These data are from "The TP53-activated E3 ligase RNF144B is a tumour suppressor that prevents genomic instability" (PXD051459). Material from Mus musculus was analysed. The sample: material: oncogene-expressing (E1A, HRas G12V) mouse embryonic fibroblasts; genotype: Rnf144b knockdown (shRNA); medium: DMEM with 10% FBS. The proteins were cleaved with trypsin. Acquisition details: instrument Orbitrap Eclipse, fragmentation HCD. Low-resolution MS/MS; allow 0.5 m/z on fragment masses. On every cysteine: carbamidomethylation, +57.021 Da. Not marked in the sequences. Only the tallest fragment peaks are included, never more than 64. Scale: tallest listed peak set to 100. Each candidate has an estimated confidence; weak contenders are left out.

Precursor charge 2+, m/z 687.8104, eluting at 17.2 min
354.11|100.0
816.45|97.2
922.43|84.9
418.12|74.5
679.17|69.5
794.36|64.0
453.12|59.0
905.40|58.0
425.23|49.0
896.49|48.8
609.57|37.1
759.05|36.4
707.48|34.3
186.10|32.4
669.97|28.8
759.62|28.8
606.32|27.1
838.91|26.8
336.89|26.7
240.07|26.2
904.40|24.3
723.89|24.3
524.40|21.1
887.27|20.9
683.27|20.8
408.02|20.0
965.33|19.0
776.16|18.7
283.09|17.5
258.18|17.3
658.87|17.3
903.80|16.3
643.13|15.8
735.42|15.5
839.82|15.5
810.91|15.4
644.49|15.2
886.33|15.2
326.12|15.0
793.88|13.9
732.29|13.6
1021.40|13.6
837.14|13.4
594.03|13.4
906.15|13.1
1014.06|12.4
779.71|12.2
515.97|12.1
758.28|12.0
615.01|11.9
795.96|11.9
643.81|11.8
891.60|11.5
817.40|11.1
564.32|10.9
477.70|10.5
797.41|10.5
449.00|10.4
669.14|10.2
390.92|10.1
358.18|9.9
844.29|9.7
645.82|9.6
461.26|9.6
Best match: (-17.03)-QQNVQSTSQDEK (confident)
PTMs: cyclisation to pyroglutamate on the N-terminus; Matched intensity: 40%; From protein: WASH complex subunit 4 (Washc4, Q3UMB9); Taxon: Mus musculus; Observed mass: 1373.606 Da; Order taken from the database: Q1-Q2, S8-K12
Peak labels: {"b2": 240.07, "y2-H2O": 258.18, "a3": 326.12, "b3": 354.11, "a4": 425.23, "b4": 453.12, "b5-NH3": 564.32, "y5": 606.32, "precursor-H2O(2+)": 679.17, "y6": 707.48, "y7": 794.36, "y8-H2O": 904.40, "y8-NH3": 905.40, "y8": 922.43, "y9": 1021.40}